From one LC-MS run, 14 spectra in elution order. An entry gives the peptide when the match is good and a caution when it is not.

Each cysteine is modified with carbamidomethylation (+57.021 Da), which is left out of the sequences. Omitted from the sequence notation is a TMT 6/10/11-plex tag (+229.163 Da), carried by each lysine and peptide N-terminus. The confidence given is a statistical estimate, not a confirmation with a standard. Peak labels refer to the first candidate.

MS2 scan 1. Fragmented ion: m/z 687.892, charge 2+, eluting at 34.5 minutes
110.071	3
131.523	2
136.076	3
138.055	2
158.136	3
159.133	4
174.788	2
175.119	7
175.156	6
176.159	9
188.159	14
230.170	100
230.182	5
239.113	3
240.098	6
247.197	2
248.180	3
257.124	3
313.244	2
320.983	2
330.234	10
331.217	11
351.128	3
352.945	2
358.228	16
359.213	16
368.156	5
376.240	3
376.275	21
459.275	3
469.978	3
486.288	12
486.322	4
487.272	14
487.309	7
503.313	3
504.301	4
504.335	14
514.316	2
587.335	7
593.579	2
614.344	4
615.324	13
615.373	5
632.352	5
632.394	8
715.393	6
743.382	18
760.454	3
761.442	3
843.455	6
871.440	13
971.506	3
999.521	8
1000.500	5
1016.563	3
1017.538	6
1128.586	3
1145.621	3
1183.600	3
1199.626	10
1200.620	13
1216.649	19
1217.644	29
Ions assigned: {"230.170": "cleaved tag", "330.234": "a1", "358.228": "b1", "376.275": "y1", "486.288": "b2", "486.322": "y2-H2O", "487.309": "y2-NH3", "504.335": "y2", "614.344": "b3", "615.373": "y3-NH3", "632.394": "y3", "715.393": "a4", "743.382": "b4", "761.442": "y4", "843.455": "a5", "871.440": "b5", "971.506": "a6", "999.521": "b6", "1017.538": "y6"}
Call: QQQQ(deam)QQK (45%) or QQ(deam)QQQQK (25%) or QQQ(deam)QQQK (15%) or Q(deam)QQQQQK (15%)
Localization is not certain.

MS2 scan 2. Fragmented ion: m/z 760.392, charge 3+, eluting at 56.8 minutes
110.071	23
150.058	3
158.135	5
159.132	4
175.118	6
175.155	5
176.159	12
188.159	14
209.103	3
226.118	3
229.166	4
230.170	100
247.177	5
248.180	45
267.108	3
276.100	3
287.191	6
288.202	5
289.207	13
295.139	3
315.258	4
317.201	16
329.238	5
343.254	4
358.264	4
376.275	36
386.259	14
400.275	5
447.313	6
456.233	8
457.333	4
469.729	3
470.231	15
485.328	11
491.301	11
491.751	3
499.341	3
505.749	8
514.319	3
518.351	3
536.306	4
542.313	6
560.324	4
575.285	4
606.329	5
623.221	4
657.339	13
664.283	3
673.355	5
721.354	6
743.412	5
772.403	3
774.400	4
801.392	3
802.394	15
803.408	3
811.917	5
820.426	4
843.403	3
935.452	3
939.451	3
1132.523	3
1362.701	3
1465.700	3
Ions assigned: {"230.170": "cleaved tag", "289.207": "a1", "317.201": "b1", "358.264": "y1-H2O", "376.275": "y1", "386.259": "a2", "491.301": "y2", "514.319": "a3", "542.313": "b3", "606.329": "y3", "657.339": "b4", "721.354": "y4", "774.400": "y10-H2O++", "811.917": "y11++", "820.426": "y5", "843.403": "b6", "935.452": "y6"}
Call: SPQN(deam)GESGKDVDDDK (90%)
Mods: deamidation on N4 | Backbone bonds with an ion: 10 of 14 | Stretches of unproven order: P2-Q3, G5-E6, S7-K9

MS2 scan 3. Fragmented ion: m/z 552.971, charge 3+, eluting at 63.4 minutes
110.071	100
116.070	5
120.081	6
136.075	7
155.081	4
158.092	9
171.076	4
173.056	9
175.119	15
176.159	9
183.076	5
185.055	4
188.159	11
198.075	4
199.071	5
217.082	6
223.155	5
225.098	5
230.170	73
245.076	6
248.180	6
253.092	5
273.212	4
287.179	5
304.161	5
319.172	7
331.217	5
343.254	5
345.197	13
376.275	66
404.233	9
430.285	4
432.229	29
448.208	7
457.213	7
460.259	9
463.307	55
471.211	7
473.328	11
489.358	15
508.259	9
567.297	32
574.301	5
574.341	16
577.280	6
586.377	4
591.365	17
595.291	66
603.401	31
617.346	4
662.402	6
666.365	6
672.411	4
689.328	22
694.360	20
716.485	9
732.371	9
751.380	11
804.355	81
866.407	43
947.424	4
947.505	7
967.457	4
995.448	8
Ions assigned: {"110.071": "H immonium", "230.170": "cleaved tag", "331.217": "b1", "376.275": "y1", "460.259": "b2", "471.211": "b6++", "489.358": "y2", "574.301": "b3", "586.377": "y3-NH3", "603.401": "y3", "689.328": "b4", "716.485": "y4", "804.355": "b5"}
Call: TENN(deam)N(deam)HINLK (95%)
Mods: deamidation on N4 and deamidation on N5 | Backbone bonds with an ion: 9 of 9 | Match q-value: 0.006 | Stretches of unproven order: none

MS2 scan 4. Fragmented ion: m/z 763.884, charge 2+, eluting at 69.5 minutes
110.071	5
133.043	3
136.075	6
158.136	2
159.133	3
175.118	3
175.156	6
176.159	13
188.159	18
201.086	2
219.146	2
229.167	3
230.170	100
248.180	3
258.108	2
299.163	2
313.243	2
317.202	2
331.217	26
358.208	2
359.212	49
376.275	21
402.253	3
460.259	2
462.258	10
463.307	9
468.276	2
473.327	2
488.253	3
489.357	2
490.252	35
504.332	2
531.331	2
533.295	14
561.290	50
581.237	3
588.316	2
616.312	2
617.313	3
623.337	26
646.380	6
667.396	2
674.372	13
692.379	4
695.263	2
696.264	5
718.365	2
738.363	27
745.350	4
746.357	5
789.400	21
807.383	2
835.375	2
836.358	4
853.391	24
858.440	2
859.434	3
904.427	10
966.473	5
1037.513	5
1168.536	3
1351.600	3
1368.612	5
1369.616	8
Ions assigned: {"133.043": "C(cam) immonium", "230.170": "cleaved tag", "331.217": "a1", "359.212": "b1", "376.275": "y1", "462.258": "a2", "463.307": "y2", "490.252": "b2", "533.295": "a3", "561.290": "b3", "623.337": "y3", "646.380": "a4", "674.372": "b4", "738.363": "y4", "789.400": "b5", "835.375": "y5-H2O", "836.358": "y5-NH3", "853.391": "y5", "904.427": "b6", "966.473": "y6", "1037.513": "y7"}
Call: EMAIN(deam)DCSK (99%)
Mods: deamidation on N5 | Backbone bonds with an ion: 8 of 8 | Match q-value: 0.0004 | Stretches of unproven order: none

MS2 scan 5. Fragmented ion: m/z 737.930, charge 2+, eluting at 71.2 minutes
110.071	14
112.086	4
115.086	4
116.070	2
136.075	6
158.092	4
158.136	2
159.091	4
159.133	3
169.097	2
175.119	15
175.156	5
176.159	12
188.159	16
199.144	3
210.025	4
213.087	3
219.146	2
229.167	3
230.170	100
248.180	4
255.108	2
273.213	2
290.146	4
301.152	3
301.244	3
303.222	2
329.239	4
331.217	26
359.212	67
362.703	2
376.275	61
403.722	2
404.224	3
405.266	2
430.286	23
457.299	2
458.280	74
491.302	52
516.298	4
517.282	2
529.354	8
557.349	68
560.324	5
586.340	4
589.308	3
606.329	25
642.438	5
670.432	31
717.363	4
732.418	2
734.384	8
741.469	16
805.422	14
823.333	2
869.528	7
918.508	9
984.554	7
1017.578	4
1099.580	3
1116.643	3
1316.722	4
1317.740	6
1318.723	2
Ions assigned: {"199.144": "int. VV", "230.170": "cleaved tag", "331.217": "a1", "359.212": "b1", "376.275": "y1", "430.286": "a2", "458.280": "b2", "491.302": "y2", "529.354": "a3", "557.349": "b3", "606.329": "y3", "642.438": "a4", "670.432": "b4", "717.363": "y4-NH3", "734.384": "y4", "741.469": "b5", "805.422": "y5", "869.528": "b6", "918.508": "y6", "984.554": "b7", "1017.578": "y7", "1099.580": "b8", "1116.643": "y8"}
Call: EVVIAQN(deam)DK (99%)
Mods: deamidation on N7 | Backbone bonds with an ion: 8 of 8 | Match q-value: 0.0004 | Stretches of unproven order: none

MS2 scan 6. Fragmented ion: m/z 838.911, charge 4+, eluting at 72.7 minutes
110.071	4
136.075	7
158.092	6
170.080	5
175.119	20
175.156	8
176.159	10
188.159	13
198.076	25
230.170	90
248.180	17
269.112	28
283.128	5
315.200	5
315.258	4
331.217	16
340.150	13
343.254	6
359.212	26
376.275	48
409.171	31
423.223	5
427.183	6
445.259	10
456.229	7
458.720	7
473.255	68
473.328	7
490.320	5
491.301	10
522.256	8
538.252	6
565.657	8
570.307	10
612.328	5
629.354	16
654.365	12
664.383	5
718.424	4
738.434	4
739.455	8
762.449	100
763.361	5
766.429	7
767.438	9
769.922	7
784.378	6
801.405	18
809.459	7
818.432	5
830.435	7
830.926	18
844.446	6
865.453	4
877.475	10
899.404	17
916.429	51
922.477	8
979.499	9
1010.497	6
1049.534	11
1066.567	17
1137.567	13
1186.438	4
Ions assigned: {"136.075": "Y immonium", "230.170": "cleaved tag", "331.217": "a1", "359.212": "b1", "376.275": "y1", "423.223": "int. PPVE", "445.259": "a2", "456.229": "b2-NH3", "473.255": "b2", "491.301": "y2", "538.252": "int. PPVED", "565.657": "y10+++", "570.307": "b3", "654.365": "y3", "738.434": "a5", "766.429": "b5", "1010.497": "b7", "1049.534": "y7-NH3", "1066.567": "y7"}
Call: ENPPVEDSSDEDDKRN(deam)QGNLYDK (65%) or ENPPVEDSSDEDDKRNQGN(deam)LYDK (20%)
Localization is not certain.

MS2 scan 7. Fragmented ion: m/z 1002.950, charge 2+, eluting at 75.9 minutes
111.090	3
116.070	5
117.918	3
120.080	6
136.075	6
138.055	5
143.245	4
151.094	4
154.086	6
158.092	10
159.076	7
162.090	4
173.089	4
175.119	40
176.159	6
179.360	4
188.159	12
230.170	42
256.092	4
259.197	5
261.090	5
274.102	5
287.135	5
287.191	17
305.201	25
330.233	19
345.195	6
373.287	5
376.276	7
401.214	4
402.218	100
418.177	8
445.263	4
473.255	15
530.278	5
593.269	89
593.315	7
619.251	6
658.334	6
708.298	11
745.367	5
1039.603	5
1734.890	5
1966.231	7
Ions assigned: {"120.080": "F immonium", "136.075": "Y immonium", "158.092": "y1-NH3", "159.076": "int. SA", "175.119": "y1", "230.170": "cleaved tag", "256.092": "int. AN(deam)S-H2O", "259.197": "a1", "261.090": "int. ME", "274.102": "int. AN(deam)S", "287.135": "y2-NH3", "287.191": "b1", "402.218": "b2", "418.177": "y3-NH3", "445.263": "a3", "473.255": "b3", "530.278": "b4", "593.269": "y5", "658.334": "b5", "708.298": "y6", "745.367": "b6"}
Call: GN(deam)AGQSNYGFAN(deam)SAMER (99%)
Mods: deamidation on N2 and deamidation on N12 | Backbone bonds with an ion: 9 of 16 | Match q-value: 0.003 | Stretches of unproven order: N7-A11, S13-E16

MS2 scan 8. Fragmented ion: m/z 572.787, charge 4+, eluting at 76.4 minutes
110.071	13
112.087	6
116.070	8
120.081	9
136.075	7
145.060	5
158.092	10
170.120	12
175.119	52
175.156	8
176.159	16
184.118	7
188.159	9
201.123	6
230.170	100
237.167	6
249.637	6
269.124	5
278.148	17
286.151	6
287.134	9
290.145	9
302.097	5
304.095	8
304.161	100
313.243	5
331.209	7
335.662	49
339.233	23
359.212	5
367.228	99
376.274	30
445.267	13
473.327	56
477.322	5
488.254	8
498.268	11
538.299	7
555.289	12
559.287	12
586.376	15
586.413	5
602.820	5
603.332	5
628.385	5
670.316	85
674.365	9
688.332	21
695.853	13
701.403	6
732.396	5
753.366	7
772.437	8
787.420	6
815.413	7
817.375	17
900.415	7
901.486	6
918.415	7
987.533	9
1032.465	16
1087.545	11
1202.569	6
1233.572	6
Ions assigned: {"110.071": "H immonium", "112.087": "R-NH3 immonium", "158.092": "y1-NH3", "175.119": "y1", "184.118": "b1++", "230.170": "cleaved tag", "249.637": "b2++", "278.148": "b3++", "286.151": "y2-H2O", "287.134": "y2-NH3", "302.097": "int. N(deam)GE", "304.095": "int. MGD", "304.161": "y2", "335.662": "b4++", "339.233": "a1", "367.228": "b1", "445.267": "y5++", "498.268": "b2", "538.299": "y7++", "555.289": "b3", "586.376": "int. DKL", "602.820": "y8++", "670.316": "b4", "695.853": "y10++", "701.403": "int. DKLD", "753.366": "y11++", "987.533": "y6-NH3"}
Call: HMGDLN(deam)GEEADKLDER (90%)
Mods: deamidation on N6 | Backbone bonds with an ion: 11 of 15 | Stretches of unproven order: G7-E8, A10-D11, K12-D14

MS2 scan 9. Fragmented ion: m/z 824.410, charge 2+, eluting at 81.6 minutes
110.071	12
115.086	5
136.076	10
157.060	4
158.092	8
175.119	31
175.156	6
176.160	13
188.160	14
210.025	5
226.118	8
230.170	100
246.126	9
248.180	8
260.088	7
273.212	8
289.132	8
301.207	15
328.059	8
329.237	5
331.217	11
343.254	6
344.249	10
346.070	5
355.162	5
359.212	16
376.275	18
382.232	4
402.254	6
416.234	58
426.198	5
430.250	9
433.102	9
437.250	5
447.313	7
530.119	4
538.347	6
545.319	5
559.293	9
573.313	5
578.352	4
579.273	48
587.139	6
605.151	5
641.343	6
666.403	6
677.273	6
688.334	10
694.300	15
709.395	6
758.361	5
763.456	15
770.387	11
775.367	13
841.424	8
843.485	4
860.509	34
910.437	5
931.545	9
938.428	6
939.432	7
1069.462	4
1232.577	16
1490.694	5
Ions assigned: {"136.076": "Y immonium", "230.170": "cleaved tag", "331.217": "a1", "359.212": "b1", "376.275": "y1", "402.254": "a2", "430.250": "b2", "447.313": "y2", "559.293": "b3", "578.352": "y3", "688.334": "b4", "709.395": "y4", "775.367": "b5", "910.437": "a6", "938.428": "b6", "939.432": "b6 M+1", "1069.462": "b7"}
Call: EAEESYMMAK with an M+1 precursor (90%)
Mods: only the fixed ones | Backbone bonds with an ion: 9 of 9 | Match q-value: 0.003 | Stretches of unproven order: none

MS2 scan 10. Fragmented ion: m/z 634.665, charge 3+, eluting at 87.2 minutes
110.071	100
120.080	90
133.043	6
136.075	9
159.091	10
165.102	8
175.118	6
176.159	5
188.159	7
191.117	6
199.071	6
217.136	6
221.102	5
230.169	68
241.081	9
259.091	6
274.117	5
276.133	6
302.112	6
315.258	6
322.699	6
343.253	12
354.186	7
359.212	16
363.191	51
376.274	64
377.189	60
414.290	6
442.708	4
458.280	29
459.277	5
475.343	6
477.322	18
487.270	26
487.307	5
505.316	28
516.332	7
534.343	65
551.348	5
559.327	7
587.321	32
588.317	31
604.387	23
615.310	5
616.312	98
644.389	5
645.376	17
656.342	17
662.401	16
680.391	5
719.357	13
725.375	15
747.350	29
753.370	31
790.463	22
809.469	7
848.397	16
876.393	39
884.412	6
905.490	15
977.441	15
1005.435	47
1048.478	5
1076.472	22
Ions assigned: {"110.071": "H immonium", "159.091": "W immonium", "230.169": "cleaved tag", "274.117": "int. N(deam)W-CO", "302.112": "int. N(deam)W", "359.212": "b1", "376.274": "y1", "377.189": "b4++", "442.708": "b5++", "459.277": "a2", "487.270": "b2", "487.307": "y2-H2O", "505.316": "y2", "588.317": "a3", "604.387": "y3", "616.312": "b3", "725.375": "a4", "753.370": "b4", "790.463": "y4", "884.412": "b5", "905.490": "y5"}
Call: EQEHMIN(deam)WVEK (99%)
Mods: deamidation on N7 | Backbone bonds with an ion: 10 of 10 | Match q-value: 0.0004 | Stretches of unproven order: none

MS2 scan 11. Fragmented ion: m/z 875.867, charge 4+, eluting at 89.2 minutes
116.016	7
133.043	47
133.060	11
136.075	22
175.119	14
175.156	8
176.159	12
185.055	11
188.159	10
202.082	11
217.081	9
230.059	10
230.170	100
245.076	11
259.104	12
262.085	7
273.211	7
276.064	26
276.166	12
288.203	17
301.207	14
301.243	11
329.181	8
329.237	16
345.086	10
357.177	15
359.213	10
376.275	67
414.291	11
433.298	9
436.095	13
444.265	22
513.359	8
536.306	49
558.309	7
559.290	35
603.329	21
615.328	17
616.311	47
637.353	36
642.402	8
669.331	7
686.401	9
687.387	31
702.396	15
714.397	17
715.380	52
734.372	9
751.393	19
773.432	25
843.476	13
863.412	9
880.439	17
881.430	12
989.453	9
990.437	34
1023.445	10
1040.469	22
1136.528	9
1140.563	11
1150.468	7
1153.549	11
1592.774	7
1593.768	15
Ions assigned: {"133.043": "C(cam) immonium", "136.075": "Y immonium", "202.082": "int. NS", "217.081": "int. TD", "230.170": "cleaved tag", "245.076": "int. DE", "259.104": "int. NSG", "262.085": "int. TC", "276.064": "int. CD", "301.243": "a1", "329.237": "b1", "376.275": "y1", "436.095": "int. CDC", "444.265": "b2", "536.306": "y2", "559.290": "b3", "616.311": "b4", "637.353": "y3", "687.387": "a5", "715.380": "b5", "734.372": "y4-NH3", "751.393": "y4", "863.412": "y5-NH3", "880.439": "y5", "990.437": "b7", "1023.445": "y6-NH3", "1040.469": "y6", "1136.528": "y7-NH3", "1150.468": "b8", "1153.549": "y7"}
Call: VN(deam)DGVCDCCDGTDEYNSGVICENTCK (99%)
Mods: deamidation on N2 | Backbone bonds with an ion: 14 of 25 | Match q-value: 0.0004 | Stretches of unproven order: C6-D7, C9-V19

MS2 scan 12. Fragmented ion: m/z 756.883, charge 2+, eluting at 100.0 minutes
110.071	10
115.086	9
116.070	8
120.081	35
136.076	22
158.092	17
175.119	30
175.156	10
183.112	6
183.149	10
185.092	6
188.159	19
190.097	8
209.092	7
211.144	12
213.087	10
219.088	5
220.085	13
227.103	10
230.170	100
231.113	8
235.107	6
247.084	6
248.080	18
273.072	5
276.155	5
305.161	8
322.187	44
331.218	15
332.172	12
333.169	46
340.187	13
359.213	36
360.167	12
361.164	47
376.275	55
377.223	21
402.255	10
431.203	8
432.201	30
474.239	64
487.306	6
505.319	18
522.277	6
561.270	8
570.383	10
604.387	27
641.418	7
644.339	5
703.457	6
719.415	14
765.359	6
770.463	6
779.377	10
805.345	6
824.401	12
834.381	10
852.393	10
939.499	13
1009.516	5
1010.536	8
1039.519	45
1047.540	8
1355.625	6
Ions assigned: {"120.081": "F immonium", "158.092": "y1-NH3", "175.119": "y1", "230.170": "cleaved tag", "305.161": "y2-NH3", "322.187": "y2", "331.218": "a1", "340.187": "int. PLE", "359.213": "b1", "474.239": "b2", "561.270": "b3", "644.339": "y5-NH3", "765.359": "b5", "824.401": "a6", "834.381": "b6-H2O", "852.393": "b6", "1039.519": "y9"}
Call: EN(deam)SFGSPLEFR (99%)
Mods: deamidation on N2 | Backbone bonds with an ion: 7 of 10 | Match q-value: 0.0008 | Stretches of unproven order: F4-G5, P7-E9

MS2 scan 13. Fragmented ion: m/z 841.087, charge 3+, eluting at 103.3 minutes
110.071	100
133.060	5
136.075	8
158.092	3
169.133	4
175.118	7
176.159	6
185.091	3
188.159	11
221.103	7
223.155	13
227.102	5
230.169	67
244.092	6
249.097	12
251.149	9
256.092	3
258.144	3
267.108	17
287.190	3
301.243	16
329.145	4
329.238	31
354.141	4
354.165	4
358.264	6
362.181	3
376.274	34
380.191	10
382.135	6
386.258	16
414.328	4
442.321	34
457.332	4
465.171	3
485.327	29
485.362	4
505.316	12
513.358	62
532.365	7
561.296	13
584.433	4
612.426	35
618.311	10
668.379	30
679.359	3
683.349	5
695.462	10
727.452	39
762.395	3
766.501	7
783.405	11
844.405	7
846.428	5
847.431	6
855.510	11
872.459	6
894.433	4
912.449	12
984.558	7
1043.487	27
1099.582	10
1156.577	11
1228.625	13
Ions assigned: {"110.071": "H immonium", "136.075": "Y immonium", "223.155": "int. HL-CO", "230.169": "cleaved tag", "244.092": "int. N(deam)Q", "249.097": "int. EH-H2O", "251.149": "int. HL", "267.108": "int. EH", "301.243": "a1", "329.238": "b1", "358.264": "y1-H2O", "362.181": "int. EHL-H2O", "376.274": "y1", "380.191": "int. EHL", "382.135": "int. N(deam)EH", "414.328": "a2", "442.321": "b2", "485.362": "a3", "505.316": "y2", "513.358": "b3", "584.433": "a4", "612.426": "b4", "668.379": "y3", "683.349": "b10++", "727.452": "b5", "783.405": "y4", "855.510": "b6", "894.433": "y5-H2O", "912.449": "y5", "984.558": "b7", "1043.487": "y6", "1099.582": "b8", "1156.577": "y7", "1228.625": "b9"}
Call: VLAVN(deam)QEN(deam)EHLMEDYEK (99%)
Mods: deamidation on N5 and deamidation on N8 | Backbone bonds with an ion: 16 of 16 | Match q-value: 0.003 | Stretches of unproven order: none

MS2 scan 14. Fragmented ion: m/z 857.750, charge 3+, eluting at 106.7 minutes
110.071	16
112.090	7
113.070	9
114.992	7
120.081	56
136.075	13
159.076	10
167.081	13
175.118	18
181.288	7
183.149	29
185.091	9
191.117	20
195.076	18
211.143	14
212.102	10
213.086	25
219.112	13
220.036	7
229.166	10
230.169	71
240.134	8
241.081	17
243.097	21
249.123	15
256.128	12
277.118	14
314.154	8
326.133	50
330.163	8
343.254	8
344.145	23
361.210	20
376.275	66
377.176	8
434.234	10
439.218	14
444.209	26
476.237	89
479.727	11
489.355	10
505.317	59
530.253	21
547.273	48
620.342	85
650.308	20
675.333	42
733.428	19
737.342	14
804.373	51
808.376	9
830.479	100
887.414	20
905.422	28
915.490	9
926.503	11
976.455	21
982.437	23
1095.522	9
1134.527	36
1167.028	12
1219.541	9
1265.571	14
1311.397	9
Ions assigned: {"120.081": "F immonium", "159.076": "int. TG", "183.149": "int. PI-CO", "191.117": "int. AF-CO", "211.143": "int. PI", "219.112": "int. AF", "230.169": "cleaved tag", "249.123": "int. FE-CO", "277.118": "int. FE", "361.210": "b1", "376.275": "y1", "476.237": "b2", "505.317": "y2", "530.253": "b3-NH3", "547.273": "b3", "620.342": "y3", "675.333": "b4", "733.428": "y4", "804.373": "b5", "830.479": "y5", "887.414": "b6-H2O", "905.422": "b6", "976.455": "b7", "1134.527": "b9", "1265.571": "b10"}
Call: MN(deam)AQETATGMAFEEPIDEK (99%)
Mods: deamidation on N2 | Backbone bonds with an ion: 14 of 18 | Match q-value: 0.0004 | Stretches of unproven order: T8-G9, A11-E14

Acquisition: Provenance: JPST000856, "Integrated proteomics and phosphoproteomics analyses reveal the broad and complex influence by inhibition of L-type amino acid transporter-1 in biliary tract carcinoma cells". The origin of the sample is Homo sapiens. Four biliary tract cancer cell lines were treated with the LAT1-specific inhibitor JPH203 to examine changes in protein expression and phosphorylation signalling. Treated and control samples of each cell line were labelled with tandem mass tags and analysed as whole proteome and as IMAC-enriched phosphoproteome, each labelled set split into several fractions. The sample: strain: KKU-213; material: biliary tract cancer cells; extract: whole proteome. The proteins were cleaved with trypsin. Source instrument: Q Exactive.